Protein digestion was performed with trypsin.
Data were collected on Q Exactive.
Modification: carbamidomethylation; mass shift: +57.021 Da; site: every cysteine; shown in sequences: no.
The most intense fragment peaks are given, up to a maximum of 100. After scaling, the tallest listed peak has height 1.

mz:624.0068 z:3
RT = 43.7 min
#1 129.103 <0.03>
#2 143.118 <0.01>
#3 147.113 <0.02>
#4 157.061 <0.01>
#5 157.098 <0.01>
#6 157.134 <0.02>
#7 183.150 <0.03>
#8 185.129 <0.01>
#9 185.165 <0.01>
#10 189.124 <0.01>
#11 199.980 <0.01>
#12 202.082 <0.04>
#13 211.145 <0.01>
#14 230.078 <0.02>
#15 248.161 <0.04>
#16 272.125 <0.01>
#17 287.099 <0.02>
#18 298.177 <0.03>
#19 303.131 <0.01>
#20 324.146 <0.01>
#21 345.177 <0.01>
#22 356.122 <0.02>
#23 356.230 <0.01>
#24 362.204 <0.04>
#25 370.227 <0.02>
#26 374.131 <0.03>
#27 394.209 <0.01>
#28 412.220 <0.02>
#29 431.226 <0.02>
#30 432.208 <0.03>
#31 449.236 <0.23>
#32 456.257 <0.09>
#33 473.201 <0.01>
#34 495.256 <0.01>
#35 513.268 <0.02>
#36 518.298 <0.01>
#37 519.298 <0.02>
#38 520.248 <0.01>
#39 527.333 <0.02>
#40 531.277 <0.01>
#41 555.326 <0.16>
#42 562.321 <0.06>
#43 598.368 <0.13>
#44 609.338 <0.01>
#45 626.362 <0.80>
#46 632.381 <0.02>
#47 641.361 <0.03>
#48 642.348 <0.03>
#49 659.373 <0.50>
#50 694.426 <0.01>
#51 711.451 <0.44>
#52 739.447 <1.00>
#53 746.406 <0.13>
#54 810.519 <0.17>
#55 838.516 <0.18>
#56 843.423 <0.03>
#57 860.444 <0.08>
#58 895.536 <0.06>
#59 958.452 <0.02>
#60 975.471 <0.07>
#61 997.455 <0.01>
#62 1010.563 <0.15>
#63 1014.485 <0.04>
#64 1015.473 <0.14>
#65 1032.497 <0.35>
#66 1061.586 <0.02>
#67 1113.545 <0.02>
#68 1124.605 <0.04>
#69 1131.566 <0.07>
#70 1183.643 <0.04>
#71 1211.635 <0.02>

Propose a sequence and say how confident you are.
1) RLGEVALVGDNSPISNTK (prob. 99%)

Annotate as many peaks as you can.
129.103,y(1)-H2O+
147.113,y(1)+
157.098,VG internal
157.134,AL-CO internal
183.150,PI-CO internal
185.129,AL internal
202.082,NS internal
211.145,PI internal
230.078,DN internal
248.161,y(2)+
272.125,VGD internal
287.099,GDN internal
298.177,SPI internal
303.131,SNT internal
345.177,y(3)-NH3+
362.204,y(3)+
370.227,b(7)++
374.131,GDNS internal
412.220,NSPI internal
431.226,y(4)-H2O+
432.208,y(4)-NH3+
449.236,y(4)+
456.257,b(4)+
513.268,PISNT internal
527.333,a(5)+
555.326,b(5)+
562.321,y(5)+
598.368,a(6)+
609.338,b(6)-NH3+
626.362,b(6)+
641.361,y(6)-H2O+
642.348,y(6)-NH3+
659.373,y(6)+
711.451,a(7)+
739.447,b(7)+
746.406,y(7)+
810.519,a(8)+
838.516,b(8)+
843.423,y(8)-NH3+
860.444,y(8)+
895.536,b(9)+
958.452,y(9)-NH3+
975.471,y(9)+
1010.563,b(10)+
1014.485,y(10)-H2O+
1015.473,y(10)-NH3+
1032.497,y(10)+
1124.605,b(11)+
1131.566,y(11)+
1183.643,a(12)+
1211.635,b(12)+